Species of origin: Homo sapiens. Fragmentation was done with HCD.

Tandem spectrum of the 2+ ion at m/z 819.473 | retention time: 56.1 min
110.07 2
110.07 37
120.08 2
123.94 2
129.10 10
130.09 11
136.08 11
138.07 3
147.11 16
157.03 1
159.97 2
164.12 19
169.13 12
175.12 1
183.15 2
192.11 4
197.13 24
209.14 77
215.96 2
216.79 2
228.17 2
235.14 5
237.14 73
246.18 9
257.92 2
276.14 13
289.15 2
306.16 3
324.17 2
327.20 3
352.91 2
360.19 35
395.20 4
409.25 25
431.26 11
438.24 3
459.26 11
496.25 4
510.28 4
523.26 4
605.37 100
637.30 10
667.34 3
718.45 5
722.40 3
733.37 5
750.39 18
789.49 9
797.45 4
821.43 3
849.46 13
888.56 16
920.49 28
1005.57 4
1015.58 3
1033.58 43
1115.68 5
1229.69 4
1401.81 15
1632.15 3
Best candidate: HVSAQNLVAIPVYVK, probability 99%
Elemental formula: C76H124N20O20; Monoisotopic mass: 1636.9301 Da; Intensity explained: 86%; Neutral mass: 1636.931 Da
Annotated peaks:
mz,ion
110.07,immonium H
129.10,y1-H2O
130.09,y1-NH3
136.08,immonium Y
147.11,y1
169.13,internal-PV-CO
197.13,internal-PV
209.14,a2
228.17,y2-H2O
237.14,b2
246.18,y2
306.16,b3-H2O
324.17,b3
327.20,internal-NLV
360.19,internal-PVY
395.20,b4
409.25,y3
459.26,internal-PVYV
523.26,b5
605.37,y5
637.30,b6
718.45,y6
722.40,a7
733.37,b7-NH3
750.39,b7
789.49,y7
849.46,b8
888.56,y8
920.49,b9
1015.58,b10-H2O
1033.58,b10
1115.68,y10
1229.69,b12
1401.81,y13